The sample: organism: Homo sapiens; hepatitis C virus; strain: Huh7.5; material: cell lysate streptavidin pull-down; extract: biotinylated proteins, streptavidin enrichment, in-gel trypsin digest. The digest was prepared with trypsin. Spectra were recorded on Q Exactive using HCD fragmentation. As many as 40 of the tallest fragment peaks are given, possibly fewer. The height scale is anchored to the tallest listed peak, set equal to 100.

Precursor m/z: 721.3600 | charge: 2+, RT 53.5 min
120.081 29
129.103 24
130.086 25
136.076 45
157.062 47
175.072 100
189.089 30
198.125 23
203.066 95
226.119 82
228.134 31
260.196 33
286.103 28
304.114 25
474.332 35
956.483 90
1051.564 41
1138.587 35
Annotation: 260.20 (y2); 474.33 (y4); 1051.56 (y9); 1138.59 (y10); 203.07 (b2); 304.11 (b3); 129.10 (y1-H2O); 130.09 (y1-NH3); 286.10 (b3-H2O); 175.07 (a2); 189.09 (int(TS)); 136.08 (immonium Y)
Proposed sequence: SDTSGDYEITLLK, fairly high
Monoisotopic mass: 1440.6984 Da | Precursor mass error: +4.9 ppm